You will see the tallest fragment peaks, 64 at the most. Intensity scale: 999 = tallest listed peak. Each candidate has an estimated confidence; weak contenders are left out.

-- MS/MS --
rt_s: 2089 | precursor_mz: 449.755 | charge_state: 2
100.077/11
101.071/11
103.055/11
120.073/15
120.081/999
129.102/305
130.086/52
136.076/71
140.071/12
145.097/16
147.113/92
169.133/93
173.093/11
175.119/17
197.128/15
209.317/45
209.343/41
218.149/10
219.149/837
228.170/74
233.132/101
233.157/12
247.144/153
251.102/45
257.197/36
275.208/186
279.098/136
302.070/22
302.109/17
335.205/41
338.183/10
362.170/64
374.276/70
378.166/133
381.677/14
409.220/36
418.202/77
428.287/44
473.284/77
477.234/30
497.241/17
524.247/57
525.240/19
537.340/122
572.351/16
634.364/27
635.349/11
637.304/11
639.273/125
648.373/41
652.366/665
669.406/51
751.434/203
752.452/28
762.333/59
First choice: FVDYVKK, confident, 99%
PTMs: none
Formula: C44H67N9O11
Intensity explained: 78%
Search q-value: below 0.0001
Organism: Liquorilactobacillus hordei
Residues whose order the peaks leave open: none
Interpreted peaks:
ion	m/z
immonium F	120.081
y1-H2O+	129.102
y1-NH3+	130.086
immonium Y	136.076
y1+	147.113
a2+	219.149
int. VK	228.170
b2+	247.144
int. DY-CO	251.102
y2-H2O+	257.197
y2+	275.208
int. DY	279.098
b3+	362.170
y3+	374.276
int. VDY	378.166
int. VDYV	477.234
a4+	497.241
b4+	525.240
y4+	537.340
y5+	652.366
y6+	751.434

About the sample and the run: Recorded for this sample: organism: Liquorilactobacillus hordei; strain: TMW 1.1822; material: whole culture cells; treatment: none (single culture); time: 10 hour; medium: water kefir medium. Proteolysis was carried out with trypsin. Instrument used: Q Exactive HF. Fragmentation used: HCD.